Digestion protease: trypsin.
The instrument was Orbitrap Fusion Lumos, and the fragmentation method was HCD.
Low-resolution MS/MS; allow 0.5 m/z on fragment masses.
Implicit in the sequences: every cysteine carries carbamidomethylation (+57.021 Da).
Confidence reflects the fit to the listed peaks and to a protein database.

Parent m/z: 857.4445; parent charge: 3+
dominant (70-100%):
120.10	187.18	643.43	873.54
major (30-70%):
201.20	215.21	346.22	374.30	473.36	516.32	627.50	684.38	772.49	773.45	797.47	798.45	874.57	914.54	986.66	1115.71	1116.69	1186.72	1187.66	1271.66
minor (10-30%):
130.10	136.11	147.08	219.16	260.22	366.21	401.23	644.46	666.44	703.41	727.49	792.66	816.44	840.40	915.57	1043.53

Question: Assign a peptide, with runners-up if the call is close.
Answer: TLADDPALSGDQSLAEITEGLVNLK (secure)

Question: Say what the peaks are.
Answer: 130.10 y_1-NH3 | 147.08 y_1 | 187.18 a_2 | 215.21 b_2 | 260.22 y_2 | 374.30 y_3 | 401.23 b_4 | 473.36 y_4 | 516.32 b_5 | 627.50 b_13-H2O++ | 643.43 y_6 | 644.46 y_6 13C | 666.44 b_7-H2O | 684.38 b_7 | 772.49 y_7 | 797.47 b_8 | 840.40 b_17-H2O++ | 873.54 y_8 | 874.57 y_8 13C | 986.66 y_9 | 1115.71 y_10 | 1116.69 y_10 13C | 1186.72 y_11 | 1187.66 y_11 13C | 1271.66 b_13

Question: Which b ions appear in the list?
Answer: b2, b4, b5, b7, b8 and b13.

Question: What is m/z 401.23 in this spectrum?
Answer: The identity of the m/z 401.23 peak is b_4: the first 4 residues (TLAD), charge 1+.

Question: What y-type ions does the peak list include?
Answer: y1, y2, y3, y4, y6, y7, y8, y9, y10 and y11.

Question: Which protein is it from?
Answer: Uncharacterized protein (A0A913X1R2), residues 290 to 314.